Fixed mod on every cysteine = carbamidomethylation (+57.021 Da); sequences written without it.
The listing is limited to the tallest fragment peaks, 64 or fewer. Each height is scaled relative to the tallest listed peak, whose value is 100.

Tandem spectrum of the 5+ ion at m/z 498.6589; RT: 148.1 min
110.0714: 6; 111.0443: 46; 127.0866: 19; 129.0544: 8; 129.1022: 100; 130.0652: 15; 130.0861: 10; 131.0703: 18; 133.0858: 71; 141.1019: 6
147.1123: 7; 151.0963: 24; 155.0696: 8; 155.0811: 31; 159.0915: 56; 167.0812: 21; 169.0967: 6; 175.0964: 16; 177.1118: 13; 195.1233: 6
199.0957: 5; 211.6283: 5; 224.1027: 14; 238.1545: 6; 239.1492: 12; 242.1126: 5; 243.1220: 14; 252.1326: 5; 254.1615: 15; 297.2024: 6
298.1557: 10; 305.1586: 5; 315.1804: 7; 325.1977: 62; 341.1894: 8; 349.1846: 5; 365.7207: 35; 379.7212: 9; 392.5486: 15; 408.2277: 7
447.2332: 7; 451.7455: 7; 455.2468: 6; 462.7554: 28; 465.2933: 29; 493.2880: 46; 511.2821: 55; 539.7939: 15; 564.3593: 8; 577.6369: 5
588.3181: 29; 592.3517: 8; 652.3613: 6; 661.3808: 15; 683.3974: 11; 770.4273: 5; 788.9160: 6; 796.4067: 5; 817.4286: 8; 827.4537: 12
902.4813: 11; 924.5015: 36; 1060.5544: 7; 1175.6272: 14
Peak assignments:
- PG-CO internal, 127.0866
- y1-H2O+, 129.1022
- y1-NH3+, 130.0861
- PA-CO internal, 141.1019
- y1+, 147.1123
- PG internal, 155.0811
- immonium W, 159.0915
- PA internal, 169.0967
- b4++, 211.6283
- PGS-H2O internal, 224.1027
- PGS internal, 242.1126
- PGP internal, 252.1326
- b2+, 254.1615
- a3+, 297.2024
- y2-H2O+, 315.1804
- b3+, 325.1977
- y9+++, 341.1894
- PGPP internal, 349.1846
- b8-H3PO4++, 379.7212
- y11+++, 392.5486
- b9-H3PO4++, 408.2277
- b10-H3PO4++, 451.7455
- y8++, 462.7554
- a5+, 465.2933
- b5+, 493.2880
- y9++, 511.2821
- y10++, 539.7939
- a6+, 564.3593
- y16+++, 577.6369
- y11++, 588.3181
- b6+, 592.3517
- y12++, 652.3613
- b7-H3PO4+, 661.3808
- y5+, 683.3974
- y6+, 770.4273
- y14++, 788.9160
- y15++, 817.4286
- y7+, 827.4537
- b10-H3PO4+, 902.4813
- y8+, 924.5015
- y10-H2O+, 1060.5544
- y11+, 1175.6272
Best match: RPAPAVS(+79.97)PGSWKPGPPGSPRPWK
Conf.: 99%
Intensity explained: 68% | Protein match: Chromosome alignment-maintaining phosphoprotein 1 (CHAMP1, Q96JM3) | Measured neutral mass: 2488.258 Da | Stretches of unproven order: R1-P2, S10-W11, P19-W22

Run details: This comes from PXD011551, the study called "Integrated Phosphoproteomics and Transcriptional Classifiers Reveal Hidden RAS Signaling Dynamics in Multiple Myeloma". Sample from Homo sapiens. Proteins were proteolysed with trypsin. Acquisition details: instrument Q Exactive Plus, fragmentation HCD.